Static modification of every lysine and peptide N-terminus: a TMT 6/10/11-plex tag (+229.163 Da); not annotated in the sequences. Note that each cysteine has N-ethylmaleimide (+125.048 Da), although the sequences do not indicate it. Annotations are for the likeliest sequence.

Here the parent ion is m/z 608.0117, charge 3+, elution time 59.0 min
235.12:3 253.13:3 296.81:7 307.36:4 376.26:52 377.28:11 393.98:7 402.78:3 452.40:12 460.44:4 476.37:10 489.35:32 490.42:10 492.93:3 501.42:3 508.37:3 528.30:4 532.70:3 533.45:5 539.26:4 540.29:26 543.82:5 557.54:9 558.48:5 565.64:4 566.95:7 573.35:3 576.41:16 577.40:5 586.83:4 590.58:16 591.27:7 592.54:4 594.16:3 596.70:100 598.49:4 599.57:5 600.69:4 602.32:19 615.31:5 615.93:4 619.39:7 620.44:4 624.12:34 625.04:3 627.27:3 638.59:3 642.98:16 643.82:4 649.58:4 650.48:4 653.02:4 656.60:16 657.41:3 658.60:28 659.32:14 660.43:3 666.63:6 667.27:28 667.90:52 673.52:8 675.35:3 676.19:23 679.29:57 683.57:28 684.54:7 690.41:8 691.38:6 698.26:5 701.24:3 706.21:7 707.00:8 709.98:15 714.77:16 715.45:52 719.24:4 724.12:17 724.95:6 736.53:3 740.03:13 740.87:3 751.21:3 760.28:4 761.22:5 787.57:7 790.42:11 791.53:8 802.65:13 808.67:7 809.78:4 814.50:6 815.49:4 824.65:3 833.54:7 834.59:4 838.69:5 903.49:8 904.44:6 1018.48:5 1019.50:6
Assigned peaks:
y1 376.26
y2 489.35
y3 576.41
y4 690.41
b3 619.39
b5 790.42
b6 903.49
b6++ 452.40
b7 1018.48
b9++ 624.12
b10++ 667.27
b11-H2O++ 714.77
y10++ or b4-NH3 659.32
b11++ or y11-NH3++ 724.12
y1 iso1 377.28
y2 iso1 490.42
y3 iso1 577.40
Leading candidate: EFLGNLDNNSLK - high
Share of listed intensity explained: 26%
Backbone bonds with an ion: 8 of 11
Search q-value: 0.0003
Source protein: Lactadherin (Mfge8, P21956)
Neutral mass: 1821.013 Da
Order not fixed by the main ion series: E1-L3, G4-N5

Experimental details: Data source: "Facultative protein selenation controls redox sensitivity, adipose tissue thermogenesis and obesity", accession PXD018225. The biological material was derived from Mus musculus. Protein cleavage by trypsin. Spectra from LTQ Orbitrap Velos, fragmentation method CID. MS2 resolution: low (0.5 m/z tolerance).